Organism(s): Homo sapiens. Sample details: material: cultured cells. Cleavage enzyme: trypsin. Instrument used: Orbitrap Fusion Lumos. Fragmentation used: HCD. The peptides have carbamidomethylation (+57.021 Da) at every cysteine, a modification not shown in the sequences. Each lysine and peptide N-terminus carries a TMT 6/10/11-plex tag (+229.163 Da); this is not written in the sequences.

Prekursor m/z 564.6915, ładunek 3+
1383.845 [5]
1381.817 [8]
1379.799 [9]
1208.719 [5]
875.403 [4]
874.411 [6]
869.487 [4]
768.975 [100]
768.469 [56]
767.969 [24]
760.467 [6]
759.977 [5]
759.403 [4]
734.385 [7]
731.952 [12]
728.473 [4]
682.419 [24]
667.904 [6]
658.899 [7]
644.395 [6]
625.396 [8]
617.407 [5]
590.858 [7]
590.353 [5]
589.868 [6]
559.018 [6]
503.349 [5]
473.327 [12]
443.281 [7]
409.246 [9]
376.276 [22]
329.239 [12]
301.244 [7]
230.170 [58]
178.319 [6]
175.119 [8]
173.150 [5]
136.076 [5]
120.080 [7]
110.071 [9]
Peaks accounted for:
ion	m/z
y1+	376.28
y8++	625.40
y9++	682.42
b1+	329.24
b2+	443.28
b9++	658.90
a1+	301.24
p-NH3+++	559.02
tag ion	230.17
Proposed sequence: VNASASSLKK, 0.90
Modified residues: only the fixed ones
Theoretical neutral mass: 1691.0550 Da
Precursor mass error: -1.4 ppm
Intensity explained: 30%
Bond coverage: 3 of 9
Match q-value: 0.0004
Source protein: Fascin (FSCN1, Q16658)
Organism: Homo sapiens
Observed mass: 1691.053 Da
Order taken from the database: A3-K9